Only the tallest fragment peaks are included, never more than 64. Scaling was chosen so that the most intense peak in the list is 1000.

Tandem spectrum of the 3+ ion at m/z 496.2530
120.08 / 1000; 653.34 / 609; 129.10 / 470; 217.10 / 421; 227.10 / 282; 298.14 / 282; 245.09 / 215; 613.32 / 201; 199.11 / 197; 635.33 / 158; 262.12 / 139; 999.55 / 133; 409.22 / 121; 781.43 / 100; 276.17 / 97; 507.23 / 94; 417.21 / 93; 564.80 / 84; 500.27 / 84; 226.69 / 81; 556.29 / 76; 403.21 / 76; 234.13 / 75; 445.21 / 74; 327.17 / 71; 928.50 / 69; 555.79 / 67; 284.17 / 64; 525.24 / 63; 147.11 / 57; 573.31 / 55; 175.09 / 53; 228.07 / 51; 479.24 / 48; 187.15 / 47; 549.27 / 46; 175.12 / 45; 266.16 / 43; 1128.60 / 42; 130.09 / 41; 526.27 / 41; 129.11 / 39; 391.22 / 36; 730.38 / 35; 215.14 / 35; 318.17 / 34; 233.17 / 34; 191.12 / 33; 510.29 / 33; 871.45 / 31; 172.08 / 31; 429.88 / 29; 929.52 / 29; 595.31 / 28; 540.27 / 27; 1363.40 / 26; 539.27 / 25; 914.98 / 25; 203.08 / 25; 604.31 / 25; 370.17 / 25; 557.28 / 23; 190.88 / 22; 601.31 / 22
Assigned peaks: 120.08 F immonium, 129.10 y1-H2O, 130.09 y1-NH3, 147.11 y1, 199.11 internal PE-CO, 227.10 internal PE, 234.13 a2, 245.09 b2-NH3, 262.12 b2, 266.16 y2-H2O, 276.17 internal FK, 284.17 y2, 298.14 internal PEA, 318.17 y6-H2O++, 327.17 y6++, 370.17 internal PGNT, 391.22 y7++, 409.22 y11+++, 445.21 internal PEAF, 500.27 y9++, 507.23 internal PGNTH, 555.79 y10-H2O++, 556.29 y5, 564.80 y10++, 573.31 internal PEAFK, 604.31 y11-H2O++, 613.32 y11++, 635.33 y6-H2O, 653.34 y6, 781.43 y7, 928.50 y8, 999.55 y9, 1128.60 y10
Interpretation: FNPEAFKPGNTHK
Est. probability: 0.99
Modified residues: none | Calculated monoisotopic mass: 1485.7365 Da | Error: +0.5 ppm | Backbone bonds with an ion: 9 of 12 | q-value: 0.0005 | Protein's organism: Homo sapiens | Measured neutral mass: 1485.737 Da | Peptide ends: one end was not made by the enzyme | Residues whose order the peaks leave open: F1-N2, G9-T11

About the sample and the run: Taxon: Homo sapiens. Experimental condition: strain: HEK293T; material: nuclear extract; extract: pull-down with biotinylated G4-containing core promoter DNA; treatment: vehicle (DMSO). Digestion protease: trypsin. The mass spectrometer used was Orbitrap Exploris 480, with HCD as the fragmentation method.